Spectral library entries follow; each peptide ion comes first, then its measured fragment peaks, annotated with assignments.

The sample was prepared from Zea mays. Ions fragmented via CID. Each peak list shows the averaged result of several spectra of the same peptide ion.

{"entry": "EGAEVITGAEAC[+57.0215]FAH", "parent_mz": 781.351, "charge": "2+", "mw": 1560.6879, "peakList": [[963.386,999,"y9"],[862.341,418,"y8"],[486.213,399,"b5"],[1076.475,343,"y10"],[932.413,272],[387.145,245,"b4"],[805.322,201,"y7"],[1064.459,198],[931.922,190],[682.323,187],[734.283,182,"y6"],[458.213,174,"a5"],[1013.451,174],[599.291,173,"b6"],[605.242,170,"y5"],[700.343,166,"b7"],[772.857,140],[600.306,129],[1176.534,124,"y11 isotope"],[487.224,116,"b5 isotope"],[468.198,113,"b5-H2O"],[1063.488,110],[369.132,107,"b4-H2O"],[388.142,99,"b4 isotope"],[535.211,92],[1175.535,89,"y11"],[957.448,85,"b10"],[946.423,84],[314.201,80,"internal VIT"],[702.347,77],[621.954,75],[809.339,74],[581.282,73,"b6-H2O"],[651.345,71],[709.675,68],[762.348,66],[809.309,66],[1054.908,66],[534.205,65,"y4"],[653.307,65]]}
P(correct): 0.99